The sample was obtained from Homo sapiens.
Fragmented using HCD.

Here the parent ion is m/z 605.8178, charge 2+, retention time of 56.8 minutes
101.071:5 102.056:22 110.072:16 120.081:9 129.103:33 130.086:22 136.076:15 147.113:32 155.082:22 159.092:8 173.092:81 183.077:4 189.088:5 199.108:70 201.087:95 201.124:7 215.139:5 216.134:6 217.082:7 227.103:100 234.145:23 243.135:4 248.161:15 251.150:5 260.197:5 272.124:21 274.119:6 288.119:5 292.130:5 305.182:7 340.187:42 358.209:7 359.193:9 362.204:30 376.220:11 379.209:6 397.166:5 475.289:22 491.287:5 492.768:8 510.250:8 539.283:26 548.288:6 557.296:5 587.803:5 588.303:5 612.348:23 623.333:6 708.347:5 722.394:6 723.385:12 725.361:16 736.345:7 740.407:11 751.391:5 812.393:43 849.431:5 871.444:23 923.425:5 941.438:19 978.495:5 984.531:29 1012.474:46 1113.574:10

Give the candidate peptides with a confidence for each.
PELMQHLGASK
Probability: 99%

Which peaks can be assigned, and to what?
147.113	y1
234.145	y2
305.182	y3
362.204	y4
475.289	y5
612.348	y6
740.407	y7
871.444	y8
984.531	y9
492.768	y9++
1113.574	y10
557.296	y10++
227.103	b2
340.187	b3
736.345	b6
849.431	b7
129.103	y1-H2O
130.086	y1-NH3
216.134	y2-H2O
722.394	y7-H2O
723.385	y7-NH3
548.288	y10-H2O++
199.108	a2
708.347	a6
215.139	EL-CO internal
243.135	EL internal
251.150	HL internal
379.209	QHL internal
397.166	MQH internal
510.250	LMQH internal
101.071	imm Q
102.056	imm E
110.072	imm H

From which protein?
GTP cyclohydrolase 1 feedback regulatory protein (GCHFR, P30047), residues 26 to 36.

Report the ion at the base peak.
The signal at m/z 227.103 is annotated b2: the first 2 residues (PE), charge 1+.